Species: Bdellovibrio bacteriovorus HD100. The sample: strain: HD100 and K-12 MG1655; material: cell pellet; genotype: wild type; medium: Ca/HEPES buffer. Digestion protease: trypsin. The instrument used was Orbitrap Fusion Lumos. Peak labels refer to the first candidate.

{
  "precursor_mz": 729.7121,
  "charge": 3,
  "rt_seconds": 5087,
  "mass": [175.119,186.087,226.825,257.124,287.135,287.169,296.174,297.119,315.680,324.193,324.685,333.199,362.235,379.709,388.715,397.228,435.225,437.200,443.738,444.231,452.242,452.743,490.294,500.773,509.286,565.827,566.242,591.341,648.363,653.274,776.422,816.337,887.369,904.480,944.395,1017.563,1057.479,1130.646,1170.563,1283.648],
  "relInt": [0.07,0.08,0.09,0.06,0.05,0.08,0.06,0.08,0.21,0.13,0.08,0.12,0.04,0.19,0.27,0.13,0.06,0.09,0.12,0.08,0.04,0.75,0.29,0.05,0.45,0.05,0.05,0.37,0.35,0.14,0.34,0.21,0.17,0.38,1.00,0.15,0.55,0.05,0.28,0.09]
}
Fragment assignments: 175.119 y1, 437.200 y3, 566.242 y4, 653.274 y5, 816.337 y6, 887.369 y7, 944.395 y8, 1057.479 y9, 1170.563 y10, 1283.648 y11, 362.235 b1, 490.294 b2, 591.341 b3, 648.363 b4, 776.422 b5, 904.480 b6, 1017.563 b7, 1130.646 b8, 186.087 GQ internal, 257.124 QQ internal, 287.135 QTG internal
Proposed peptide: [TMTpro]-GQTGQQLLLGAYSEMMR
Probability correct: 0.99
Alternatives: none found
Precursor mass error: -0.2 ppm; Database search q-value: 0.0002; Order not fixed by the main ion series: none